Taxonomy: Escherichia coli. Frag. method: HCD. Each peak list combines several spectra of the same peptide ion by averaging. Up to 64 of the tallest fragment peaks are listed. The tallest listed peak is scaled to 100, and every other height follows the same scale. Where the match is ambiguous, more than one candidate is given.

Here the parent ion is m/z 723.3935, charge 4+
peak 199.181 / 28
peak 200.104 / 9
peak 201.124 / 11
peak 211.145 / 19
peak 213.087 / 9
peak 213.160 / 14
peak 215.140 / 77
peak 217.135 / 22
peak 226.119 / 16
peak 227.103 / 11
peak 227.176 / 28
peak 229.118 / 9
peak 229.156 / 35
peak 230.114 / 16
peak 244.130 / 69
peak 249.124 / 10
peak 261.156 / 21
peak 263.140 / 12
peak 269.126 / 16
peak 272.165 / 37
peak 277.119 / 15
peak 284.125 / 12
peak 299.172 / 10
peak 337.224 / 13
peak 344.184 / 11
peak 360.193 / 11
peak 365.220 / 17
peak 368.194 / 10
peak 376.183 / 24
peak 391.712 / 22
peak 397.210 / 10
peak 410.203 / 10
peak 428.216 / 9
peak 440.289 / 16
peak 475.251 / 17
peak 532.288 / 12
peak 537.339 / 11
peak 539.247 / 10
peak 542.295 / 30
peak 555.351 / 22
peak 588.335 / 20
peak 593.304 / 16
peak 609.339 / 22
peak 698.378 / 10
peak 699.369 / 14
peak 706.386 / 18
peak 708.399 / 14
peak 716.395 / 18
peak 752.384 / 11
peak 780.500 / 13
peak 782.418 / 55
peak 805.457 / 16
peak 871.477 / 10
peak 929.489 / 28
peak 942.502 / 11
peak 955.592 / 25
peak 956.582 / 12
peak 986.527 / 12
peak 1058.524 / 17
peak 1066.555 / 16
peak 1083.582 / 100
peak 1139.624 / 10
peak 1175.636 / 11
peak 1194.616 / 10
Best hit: LLLTNPLGSTELELNAQPGNVQLVDNK
Confidence: highly likely
Next best: none
Modified residues: none
Calculated mass: 2889.5448 Da
Explained intensity: 55%
Species: Escherichia coli
Fragment annotation:
199.18 → a2
200.10 → internal-AQ
211.15 → internal-PL
213.16 → internal-LV
215.14 → internal-LT
226.12 → internal-QP
227.18 → b2
244.13 → y2-17
261.16 → y2
269.13 → internal-PGN
299.17 → internal-LNA
344.18 → internal-TEL
368.19 → internal-PGNV
376.18 → y3
428.22 → internal-ELNA
440.29 → internal-VQLV
475.25 → y4
537.34 → b5-18
542.30 → y10^2
555.35 → b5
588.34 → y5
609.34 → internal-PGNVQL
698.38 → y6-18
699.37 → y6-17
716.40 → y6
986.53 → y9
1066.56 → y10-17
1083.58 → y10
1139.62 → b11
1194.62 → y11-17